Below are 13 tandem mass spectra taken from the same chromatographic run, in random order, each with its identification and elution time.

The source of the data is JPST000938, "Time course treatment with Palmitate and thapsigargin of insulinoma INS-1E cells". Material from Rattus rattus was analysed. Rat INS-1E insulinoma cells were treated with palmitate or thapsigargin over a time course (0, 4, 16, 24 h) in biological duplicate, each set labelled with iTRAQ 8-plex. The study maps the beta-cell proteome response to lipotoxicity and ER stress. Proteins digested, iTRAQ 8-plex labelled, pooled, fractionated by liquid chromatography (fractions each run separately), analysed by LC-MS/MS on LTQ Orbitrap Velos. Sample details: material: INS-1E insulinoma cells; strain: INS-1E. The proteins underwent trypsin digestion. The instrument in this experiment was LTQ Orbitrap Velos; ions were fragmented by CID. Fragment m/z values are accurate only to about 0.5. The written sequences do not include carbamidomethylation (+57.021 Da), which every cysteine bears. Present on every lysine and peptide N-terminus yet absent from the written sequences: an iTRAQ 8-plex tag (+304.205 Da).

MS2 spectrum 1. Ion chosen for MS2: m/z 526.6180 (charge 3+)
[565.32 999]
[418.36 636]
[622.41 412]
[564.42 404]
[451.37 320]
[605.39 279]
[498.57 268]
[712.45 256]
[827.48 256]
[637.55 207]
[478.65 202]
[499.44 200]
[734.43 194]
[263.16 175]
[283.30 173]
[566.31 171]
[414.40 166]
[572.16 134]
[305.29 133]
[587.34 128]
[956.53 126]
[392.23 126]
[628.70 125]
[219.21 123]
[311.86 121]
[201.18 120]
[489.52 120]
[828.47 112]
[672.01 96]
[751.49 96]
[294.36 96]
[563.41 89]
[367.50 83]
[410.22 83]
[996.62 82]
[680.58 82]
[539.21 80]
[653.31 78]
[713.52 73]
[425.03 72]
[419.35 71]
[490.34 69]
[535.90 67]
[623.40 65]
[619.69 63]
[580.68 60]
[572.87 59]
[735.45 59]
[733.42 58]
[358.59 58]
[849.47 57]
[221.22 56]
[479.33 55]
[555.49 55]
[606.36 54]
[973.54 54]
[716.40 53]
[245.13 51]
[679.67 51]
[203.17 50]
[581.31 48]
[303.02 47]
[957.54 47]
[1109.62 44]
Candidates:
1) LM[+15.9949]FDENGK (high)
Assignments:
mz,ion
451.37,y1
622.41,y3
311.86,y3 2+
751.49,y4
418.36,b1
565.32,b2
712.45,b3
827.48,b4
414.40,b4 2+
956.53,b5
478.65,b5 2+
535.90,b6 2+
564.42,b7 2+
605.39,y3-NH3
733.42,y4-H2O
734.43,y4-NH3
367.50,y4-H2O 2+
849.47,y5-NH3
1109.62,b7-H2O
555.49,b7-H2O 2+
419.35,b1 13C
566.31,b2 13C
606.36,y3-NH3 13C
623.40,y3 13C
713.52,b3 13C
735.45,y4-NH3 13C
828.47,b4 13C
957.54,b5 13C
Eluted at 47.8 min

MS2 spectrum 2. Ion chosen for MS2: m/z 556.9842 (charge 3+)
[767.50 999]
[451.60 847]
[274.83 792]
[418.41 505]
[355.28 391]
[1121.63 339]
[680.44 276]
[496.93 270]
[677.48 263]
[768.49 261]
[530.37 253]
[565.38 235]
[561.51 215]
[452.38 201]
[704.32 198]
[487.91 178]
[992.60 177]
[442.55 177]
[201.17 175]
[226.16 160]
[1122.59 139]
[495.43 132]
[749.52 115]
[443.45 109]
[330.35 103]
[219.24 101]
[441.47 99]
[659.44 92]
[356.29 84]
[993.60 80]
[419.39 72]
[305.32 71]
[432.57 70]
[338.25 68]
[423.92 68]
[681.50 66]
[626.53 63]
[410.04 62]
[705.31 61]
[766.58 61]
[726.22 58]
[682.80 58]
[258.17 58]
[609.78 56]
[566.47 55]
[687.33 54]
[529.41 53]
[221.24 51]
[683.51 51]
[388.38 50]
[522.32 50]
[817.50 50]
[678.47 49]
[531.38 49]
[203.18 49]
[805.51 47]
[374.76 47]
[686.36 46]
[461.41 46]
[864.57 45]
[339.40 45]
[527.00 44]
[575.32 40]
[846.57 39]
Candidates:
1) LFDSPQEPK (high)
Assignments:
mz,ion
226.16,y1 2+
274.83,y2 2+
677.48,y3
805.51,y4
495.43,y6 2+
626.53,y8 2+
418.41,b1
565.38,b2
680.44,b3
767.50,b4
864.57,b5
992.60,b6
496.93,b6 2+
1121.63,b7
561.51,b7 2+
609.78,b8 2+
530.37,y2-H2O
659.44,y3-H2O
749.52,b4-H2O
846.57,b5-H2O
423.92,b5-H2O 2+
487.91,b6-H2O 2+
451.60,y5 2+ or y1
419.39,b1 13C
566.47,b2 13C
678.47,y3 13C
681.50,b3 13C
768.49,b4 13C
993.60,b6 13C
1122.59,b7 13C
Eluted at 53.0 min

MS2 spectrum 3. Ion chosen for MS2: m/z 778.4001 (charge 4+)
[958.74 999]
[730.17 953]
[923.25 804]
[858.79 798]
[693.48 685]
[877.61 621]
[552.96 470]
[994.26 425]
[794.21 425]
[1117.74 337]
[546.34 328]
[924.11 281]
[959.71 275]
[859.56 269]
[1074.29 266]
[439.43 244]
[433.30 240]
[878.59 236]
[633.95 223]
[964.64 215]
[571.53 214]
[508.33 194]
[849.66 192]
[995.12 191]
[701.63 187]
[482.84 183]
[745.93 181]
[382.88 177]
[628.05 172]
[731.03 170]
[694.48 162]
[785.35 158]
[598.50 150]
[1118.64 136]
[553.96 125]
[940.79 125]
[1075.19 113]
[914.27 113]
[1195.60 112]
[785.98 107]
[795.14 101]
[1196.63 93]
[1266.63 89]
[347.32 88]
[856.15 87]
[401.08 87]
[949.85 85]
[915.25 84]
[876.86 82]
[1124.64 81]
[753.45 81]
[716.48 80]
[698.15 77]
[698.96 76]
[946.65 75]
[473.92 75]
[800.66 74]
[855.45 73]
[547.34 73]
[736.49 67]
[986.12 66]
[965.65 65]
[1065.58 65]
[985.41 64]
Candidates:
1) QLFALSCAAEEQGM[+15.9949]LPEDLSGVIRR (high)
Assignments:
mz,ion
800.66,y7
571.53,y10 2+
628.05,y11 2+
701.63,y12 2+
730.17,y13 2+
794.21,y14 2+
858.79,y15 2+
923.25,y16 2+
958.74,y17 2+
994.26,y18 2+
1074.29,y19 2+
716.48,y19 3+
1117.74,y20 2+
433.30,b1
546.34,b2
693.48,b3
877.61,b5
964.64,b6
1124.64,b7
1195.60,b8
1266.63,b9
855.45,b13 2+
946.65,b6-H2O
736.49,a4
849.66,y15-H2O 2+ or a5
547.34,b2 13C
694.48,b3 13C
878.59,b5 13C
965.65,b6 13C
1196.63,b8 13C
Eluted at 79.0 min

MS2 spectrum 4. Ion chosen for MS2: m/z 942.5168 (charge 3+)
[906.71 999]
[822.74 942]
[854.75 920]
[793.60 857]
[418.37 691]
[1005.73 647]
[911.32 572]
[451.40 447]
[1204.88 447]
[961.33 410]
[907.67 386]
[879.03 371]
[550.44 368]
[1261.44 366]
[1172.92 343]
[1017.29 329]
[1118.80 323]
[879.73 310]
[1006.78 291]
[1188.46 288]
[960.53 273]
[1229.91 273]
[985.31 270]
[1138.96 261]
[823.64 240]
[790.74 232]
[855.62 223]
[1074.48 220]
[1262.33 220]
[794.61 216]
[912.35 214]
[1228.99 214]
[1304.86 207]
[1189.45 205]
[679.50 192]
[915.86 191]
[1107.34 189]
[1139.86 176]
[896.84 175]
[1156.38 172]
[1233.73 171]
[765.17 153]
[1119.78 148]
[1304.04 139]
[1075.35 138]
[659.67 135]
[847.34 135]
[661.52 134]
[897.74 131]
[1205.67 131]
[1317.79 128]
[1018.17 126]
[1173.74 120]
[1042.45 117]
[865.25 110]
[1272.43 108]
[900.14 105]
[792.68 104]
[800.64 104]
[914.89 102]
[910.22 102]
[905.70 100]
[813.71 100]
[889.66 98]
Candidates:
1) IPREEM[+15.9949]LQM[+15.9949]QDIVLNEVK (high)
Assignments:
mz,ion
451.40,y1
550.44,y2
679.50,y3
793.60,y4
906.71,y5
1005.73,y6
1118.80,y7
1233.73,y8
1156.38,y16 2+
1204.88,y17 2+
418.37,b1
800.64,b4
1317.79,b8
659.67,b8 2+
854.75,b11 2+
911.32,b12 2+
960.53,b13 2+
1017.29,b14 2+
1074.48,b15 2+
1138.96,b16 2+
1188.46,b17 2+
661.52,y3-H2O
794.61,y4 13C
907.67,y5 13C
1006.78,y6 13C
1119.78,y7 13C
Eluted at 61.4 min

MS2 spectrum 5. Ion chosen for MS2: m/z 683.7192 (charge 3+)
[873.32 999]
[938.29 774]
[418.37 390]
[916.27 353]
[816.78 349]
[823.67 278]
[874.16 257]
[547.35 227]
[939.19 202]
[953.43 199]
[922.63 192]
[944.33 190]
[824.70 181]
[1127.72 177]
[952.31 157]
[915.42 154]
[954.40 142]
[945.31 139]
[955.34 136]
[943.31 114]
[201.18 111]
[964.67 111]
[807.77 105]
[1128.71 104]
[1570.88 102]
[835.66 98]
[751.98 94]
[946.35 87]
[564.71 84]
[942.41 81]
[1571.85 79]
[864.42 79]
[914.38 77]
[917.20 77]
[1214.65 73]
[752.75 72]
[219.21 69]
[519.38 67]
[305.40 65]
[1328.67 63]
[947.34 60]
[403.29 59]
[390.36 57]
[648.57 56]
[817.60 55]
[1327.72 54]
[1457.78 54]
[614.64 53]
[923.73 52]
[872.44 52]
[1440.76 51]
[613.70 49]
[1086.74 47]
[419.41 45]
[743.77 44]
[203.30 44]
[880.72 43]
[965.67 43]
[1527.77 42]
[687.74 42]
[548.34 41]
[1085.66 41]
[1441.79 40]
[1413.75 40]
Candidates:
1) IEEFVYEKLDR (high)
Assignments:
mz,ion
403.29,y3
835.66,y4
964.67,y5
1127.72,y6
564.71,y6 2+
687.74,y8 2+
751.98,y9 2+
816.78,y10 2+
418.37,b1
547.35,b2
823.67,b4
922.63,b5
1085.66,b6
1214.65,b7
880.72,b9 2+
938.29,b10 2+
390.36,a1
519.38,a2
648.57,a3
419.41,b1 13C
548.34,b2 13C
824.70,b4 13C
923.73,b5 13C
965.67,y5 13C
1128.71,y6 13C
Eluted at 76.5 min

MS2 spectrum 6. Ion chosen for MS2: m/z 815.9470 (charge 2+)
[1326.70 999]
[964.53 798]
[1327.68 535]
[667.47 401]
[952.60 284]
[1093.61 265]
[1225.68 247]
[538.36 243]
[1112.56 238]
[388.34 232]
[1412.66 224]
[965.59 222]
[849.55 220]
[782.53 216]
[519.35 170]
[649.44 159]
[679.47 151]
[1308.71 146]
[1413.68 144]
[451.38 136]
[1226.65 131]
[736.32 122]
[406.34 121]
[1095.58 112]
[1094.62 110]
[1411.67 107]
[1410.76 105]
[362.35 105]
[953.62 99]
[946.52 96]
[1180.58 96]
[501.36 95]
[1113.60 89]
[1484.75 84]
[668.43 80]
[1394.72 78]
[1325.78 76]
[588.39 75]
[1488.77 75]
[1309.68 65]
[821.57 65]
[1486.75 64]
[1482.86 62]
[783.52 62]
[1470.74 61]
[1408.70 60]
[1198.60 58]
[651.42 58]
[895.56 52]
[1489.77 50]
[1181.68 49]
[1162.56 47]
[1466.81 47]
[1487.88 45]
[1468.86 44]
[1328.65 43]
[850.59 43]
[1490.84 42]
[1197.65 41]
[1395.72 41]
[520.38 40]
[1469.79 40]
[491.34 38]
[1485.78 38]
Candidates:
1) TLCGLDESK (high)
Assignments:
mz,ion
451.38,y1
538.36,y2
667.47,y3
782.53,y4
895.56,y5
952.60,y6
1112.56,y7
1225.68,y8
406.34,b1
519.35,b2
679.47,b3
736.32,b4
849.55,b5
964.53,b6
1093.61,b7
1180.58,b8
649.44,y3-H2O
1095.58,y7-NH3
501.36,b2-H2O
946.52,b6-H2O
1162.56,b8-H2O
491.34,a2
651.42,a3
821.57,a5
668.43,y3 13C
783.52,y4 13C
850.59,b5 13C
953.62,y6 13C
965.59,b6 13C
1113.60,y7 13C
1181.68,b8 13C
1226.65,y8 13C
Eluted at 46.2 min

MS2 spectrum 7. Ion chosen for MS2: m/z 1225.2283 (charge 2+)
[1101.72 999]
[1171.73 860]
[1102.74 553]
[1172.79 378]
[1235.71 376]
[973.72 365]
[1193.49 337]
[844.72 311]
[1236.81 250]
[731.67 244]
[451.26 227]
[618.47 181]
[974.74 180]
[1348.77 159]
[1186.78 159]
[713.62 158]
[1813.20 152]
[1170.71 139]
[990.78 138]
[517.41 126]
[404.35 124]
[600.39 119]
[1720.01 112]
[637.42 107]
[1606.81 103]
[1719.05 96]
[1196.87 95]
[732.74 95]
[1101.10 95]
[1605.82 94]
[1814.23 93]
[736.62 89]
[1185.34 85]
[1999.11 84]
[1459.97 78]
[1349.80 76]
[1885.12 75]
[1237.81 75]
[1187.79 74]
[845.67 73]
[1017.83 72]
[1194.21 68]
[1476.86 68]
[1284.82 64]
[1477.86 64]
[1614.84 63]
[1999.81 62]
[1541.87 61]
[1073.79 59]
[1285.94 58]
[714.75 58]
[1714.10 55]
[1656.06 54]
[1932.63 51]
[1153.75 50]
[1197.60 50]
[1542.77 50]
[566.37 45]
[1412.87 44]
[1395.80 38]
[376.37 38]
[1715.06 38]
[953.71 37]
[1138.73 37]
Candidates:
1) VLTILEQIPGM[+15.9949]VVVADK (high)
Assignments:
mz,ion
451.26,y1
566.37,y2
637.42,y3
736.62,y4
1138.73,y8
1235.71,y9
1348.77,y10
1476.86,y11
1605.82,y12
1719.05,y13
404.35,b1
517.41,b2
618.47,b3
731.67,b4
844.72,b5
973.72,b6
1101.72,b7
1714.10,b13
1813.20,b14
1999.11,b16
1459.97,y11-NH3
600.39,b3-H2O
713.62,b4-H2O
1196.87,b8-H2O
376.37,a1
1073.79,a7
1186.78,a8
714.75,b4-H2O 13C
732.74,b4 13C
845.67,b5 13C
974.74,b6 13C
1102.74,b7 13C
1236.81,y9 13C
1349.80,y10 13C
1477.86,y11 13C
1606.81,y12 13C
1715.06,b13 13C
1720.01,y13 13C
1814.23,b14 13C
Eluted at 90.9 min

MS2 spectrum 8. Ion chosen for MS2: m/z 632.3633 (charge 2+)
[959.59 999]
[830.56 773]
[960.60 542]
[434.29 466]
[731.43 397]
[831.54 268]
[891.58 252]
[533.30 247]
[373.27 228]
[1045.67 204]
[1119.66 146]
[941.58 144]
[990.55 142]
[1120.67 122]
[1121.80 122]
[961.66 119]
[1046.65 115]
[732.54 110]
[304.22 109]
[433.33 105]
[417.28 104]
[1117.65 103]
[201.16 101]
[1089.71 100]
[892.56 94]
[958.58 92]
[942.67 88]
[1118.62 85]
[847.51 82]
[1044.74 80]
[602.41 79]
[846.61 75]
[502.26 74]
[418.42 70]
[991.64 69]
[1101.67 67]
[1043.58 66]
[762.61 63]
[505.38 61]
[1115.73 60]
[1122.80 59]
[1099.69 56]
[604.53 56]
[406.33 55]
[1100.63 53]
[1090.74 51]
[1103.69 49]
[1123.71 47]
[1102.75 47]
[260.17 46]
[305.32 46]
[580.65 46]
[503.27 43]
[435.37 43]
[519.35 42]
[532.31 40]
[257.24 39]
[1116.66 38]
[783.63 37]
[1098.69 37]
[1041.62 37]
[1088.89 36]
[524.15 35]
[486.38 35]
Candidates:
1) EVTQEVVR (high)
Assignments:
mz,ion
373.27,y3
502.26,y4
731.43,y6
830.56,y7
434.29,b1
533.30,b2
891.58,b5
990.55,b6
1089.71,b7
257.24,y2-NH3
406.33,a1
505.38,a2
435.37,b1 13C
732.54,y6 13C
831.54,y7 13C
892.56,b5 13C
991.64,b6 13C
1090.74,b7 13C
Eluted at 27.0 min

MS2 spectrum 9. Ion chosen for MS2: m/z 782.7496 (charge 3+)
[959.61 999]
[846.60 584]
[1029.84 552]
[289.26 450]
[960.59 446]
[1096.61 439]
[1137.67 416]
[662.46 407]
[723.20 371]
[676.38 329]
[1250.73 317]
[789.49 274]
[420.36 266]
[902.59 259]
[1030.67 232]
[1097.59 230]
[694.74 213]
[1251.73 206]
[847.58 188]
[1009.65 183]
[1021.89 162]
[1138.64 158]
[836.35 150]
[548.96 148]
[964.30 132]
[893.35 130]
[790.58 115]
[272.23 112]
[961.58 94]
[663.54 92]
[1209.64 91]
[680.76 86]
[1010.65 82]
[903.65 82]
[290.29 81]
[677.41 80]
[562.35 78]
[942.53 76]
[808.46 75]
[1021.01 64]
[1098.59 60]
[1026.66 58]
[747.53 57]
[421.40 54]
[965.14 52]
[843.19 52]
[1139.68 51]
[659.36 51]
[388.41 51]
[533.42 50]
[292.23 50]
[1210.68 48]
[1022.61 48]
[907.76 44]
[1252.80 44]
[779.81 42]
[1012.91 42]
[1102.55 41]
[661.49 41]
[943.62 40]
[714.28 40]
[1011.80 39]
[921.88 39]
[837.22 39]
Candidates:
1) DLELAYQLHGLLNTGDNR (high)
Assignments:
mz,ion
289.26,y2
562.35,y5
676.38,y6
789.49,y7
902.59,y8
959.61,y9
1096.61,y10
548.96,y10 2+
1209.64,y11
843.19,y15 2+
907.76,y16 2+
964.30,y17 2+
420.36,b1
533.42,b2
662.46,b3
846.60,b5
1009.65,b6
1137.67,b7
1250.73,b8
694.74,b9 2+
723.20,b10 2+
779.81,b11 2+
836.35,b12 2+
893.35,b13 2+
1029.84,b16 2+
272.23,y2-NH3
659.36,y6-NH3
942.53,y9-NH3
747.53,a4
421.40,b1 13C
663.54,b3 13C
677.41,y6 13C
790.58,y7 13C
847.58,b5 13C
903.65,y8 13C
960.59,y9 13C
1010.65,b6 13C
1097.59,y10 13C
1138.64,b7 13C
1210.68,y11 13C
1251.73,b8 13C
Eluted at 76.5 min

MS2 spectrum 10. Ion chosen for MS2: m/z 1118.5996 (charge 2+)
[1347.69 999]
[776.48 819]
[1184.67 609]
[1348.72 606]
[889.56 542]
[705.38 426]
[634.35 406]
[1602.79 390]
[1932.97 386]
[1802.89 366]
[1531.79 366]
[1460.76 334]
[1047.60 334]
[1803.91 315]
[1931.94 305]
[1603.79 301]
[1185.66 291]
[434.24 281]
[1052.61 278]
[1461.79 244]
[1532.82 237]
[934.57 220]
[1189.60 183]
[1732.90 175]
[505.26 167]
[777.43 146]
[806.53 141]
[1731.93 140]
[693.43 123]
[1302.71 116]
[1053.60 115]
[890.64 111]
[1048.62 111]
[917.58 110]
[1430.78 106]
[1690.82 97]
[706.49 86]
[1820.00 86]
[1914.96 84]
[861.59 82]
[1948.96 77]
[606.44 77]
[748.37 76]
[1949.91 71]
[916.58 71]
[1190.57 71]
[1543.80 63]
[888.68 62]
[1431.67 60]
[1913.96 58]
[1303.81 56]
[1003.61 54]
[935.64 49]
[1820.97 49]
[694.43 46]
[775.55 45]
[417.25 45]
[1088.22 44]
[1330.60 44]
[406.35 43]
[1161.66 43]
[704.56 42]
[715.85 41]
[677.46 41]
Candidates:
1) EAEAAIYHLQLFEELR (high)
Assignments:
mz,ion
417.25,y3
693.43,y5
806.53,y6
934.57,y7
1047.60,y8
1184.67,y9
1347.69,y10
1460.76,y11
1531.79,y12
1602.79,y13
1731.93,y14
1802.89,y15
434.24,b1
505.26,b2
634.35,b3
705.38,b4
776.48,b5
889.56,b6
1052.61,b7
1189.60,b8
1302.71,b9
1430.78,b10
715.85,b10 2+
1543.80,b11
1690.82,b12
1820.00,b13
1948.96,b14
916.58,y7-H2O
1330.60,y10-NH3
1931.94,b14-NH3
406.35,a1
606.44,a3
677.46,a4
748.37,a5
861.59,a6
1161.66,a8
694.43,y5 13C
706.49,b4 13C
777.43,b5 13C
890.64,b6 13C
935.64,y7 13C
1048.62,y8 13C
1053.60,b7 13C
1185.66,y9 13C
1190.57,b8 13C
1303.81,b9 13C
1348.72,y10 13C
1431.67,b10 13C
1461.79,y11 13C
1532.82,y12 13C
1603.79,y13 13C
1732.90,y14 13C
1803.91,y15 13C
1820.97,b13 13C
1932.97,b14-NH3 13C
1949.91,b14 13C
Eluted at 80.6 min

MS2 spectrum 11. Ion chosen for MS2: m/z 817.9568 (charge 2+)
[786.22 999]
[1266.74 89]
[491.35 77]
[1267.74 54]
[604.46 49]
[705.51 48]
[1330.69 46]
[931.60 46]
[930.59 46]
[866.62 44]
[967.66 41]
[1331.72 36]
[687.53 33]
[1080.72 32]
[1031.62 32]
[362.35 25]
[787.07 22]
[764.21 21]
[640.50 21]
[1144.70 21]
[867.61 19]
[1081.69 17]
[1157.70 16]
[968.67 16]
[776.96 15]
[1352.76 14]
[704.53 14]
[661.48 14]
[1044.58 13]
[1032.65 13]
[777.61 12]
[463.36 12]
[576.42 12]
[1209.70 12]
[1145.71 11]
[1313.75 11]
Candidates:
1) GEITPELLGVM[+15.9949]R (high)
Assignments:
mz,ion
930.59,y8
1031.62,y9
1144.70,y10
362.35,b1
491.35,b2
604.46,b3
705.51,b4
931.60,b6
1157.70,b8
463.36,a2
576.42,a3
1032.65,y9 13C
1145.71,y10 13C
Eluted at 63.1 min

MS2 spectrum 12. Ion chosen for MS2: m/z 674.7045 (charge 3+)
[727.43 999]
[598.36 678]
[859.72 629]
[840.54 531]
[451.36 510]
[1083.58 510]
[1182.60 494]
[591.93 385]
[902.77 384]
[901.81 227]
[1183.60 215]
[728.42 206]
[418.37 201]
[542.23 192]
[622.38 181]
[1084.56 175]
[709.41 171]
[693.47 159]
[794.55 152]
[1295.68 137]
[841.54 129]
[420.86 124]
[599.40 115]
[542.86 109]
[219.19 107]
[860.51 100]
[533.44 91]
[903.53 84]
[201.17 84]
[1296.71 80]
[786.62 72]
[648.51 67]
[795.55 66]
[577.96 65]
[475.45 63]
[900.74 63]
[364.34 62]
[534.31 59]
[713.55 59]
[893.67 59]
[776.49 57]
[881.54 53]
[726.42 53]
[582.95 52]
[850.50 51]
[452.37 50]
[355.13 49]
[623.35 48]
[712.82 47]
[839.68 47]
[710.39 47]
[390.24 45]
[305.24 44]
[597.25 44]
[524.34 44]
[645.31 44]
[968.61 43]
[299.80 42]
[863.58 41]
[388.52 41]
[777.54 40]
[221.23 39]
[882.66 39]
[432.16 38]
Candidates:
1) LGFATSSDVIEM[+15.9949]K (high)
Assignments:
mz,ion
451.36,y1
598.36,y2
299.80,y2 2+
727.43,y3
364.34,y3 2+
840.54,y4
420.86,y4 2+
418.37,b1
475.45,b2
622.38,b3
693.47,b4
794.55,b5
881.54,b6
968.61,b7
1083.58,b8
542.23,b8 2+
1182.60,b9
591.93,b9 2+
1295.68,b10
648.51,b10 2+
712.82,b11 2+
786.62,b12 2+
709.41,y3-H2O
776.49,b5-H2O
863.58,b6-H2O
533.44,b8-H2O 2+
582.95,b9-H2O 2+
390.24,a1
452.37,y1 13C
599.40,y2 13C
623.35,b3 13C
728.42,y3 13C
795.55,b5 13C
841.54,y4 13C
882.66,b6 13C
1084.56,b8 13C
1183.60,b9 13C
1296.71,b10 13C
Eluted at 63.0 min

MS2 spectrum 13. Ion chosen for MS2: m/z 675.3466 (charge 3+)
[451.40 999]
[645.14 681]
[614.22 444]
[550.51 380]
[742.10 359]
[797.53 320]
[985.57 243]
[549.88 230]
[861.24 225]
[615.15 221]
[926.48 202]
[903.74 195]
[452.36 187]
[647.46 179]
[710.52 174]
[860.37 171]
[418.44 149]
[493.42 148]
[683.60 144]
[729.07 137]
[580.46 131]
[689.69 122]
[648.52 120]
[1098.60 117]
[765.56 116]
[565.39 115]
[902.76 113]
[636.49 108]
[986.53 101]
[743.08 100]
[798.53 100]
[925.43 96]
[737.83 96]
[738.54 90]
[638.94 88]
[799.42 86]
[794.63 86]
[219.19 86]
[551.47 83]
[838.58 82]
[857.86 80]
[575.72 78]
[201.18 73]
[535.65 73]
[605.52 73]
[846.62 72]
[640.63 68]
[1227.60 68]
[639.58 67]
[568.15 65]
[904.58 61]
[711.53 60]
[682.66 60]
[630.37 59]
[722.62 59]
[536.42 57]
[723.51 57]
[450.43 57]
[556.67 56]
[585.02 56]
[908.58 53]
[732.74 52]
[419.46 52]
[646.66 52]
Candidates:
1) LM[+15.9949]ASDM[+15.9949]IESCVK (high)
Assignments:
mz,ion
451.40,y1
550.51,y2
710.52,y3
797.53,y4
926.48,y5
418.44,b1
565.39,b2
636.49,b3
723.51,b4
838.58,b5
985.57,b6
493.42,b6 2+
1098.60,b7
549.88,b7 2+
1227.60,b8
614.22,b8 2+
737.83,b10 2+
908.58,y5-H2O
585.02,y7-H2O 2+
605.52,b8-H2O 2+
729.07,b10-H2O 2+
419.46,b1 13C
452.36,y1 13C
551.47,y2 13C
711.53,y3 13C
798.53,y4 13C
986.53,b6 13C
Eluted at 52.8 min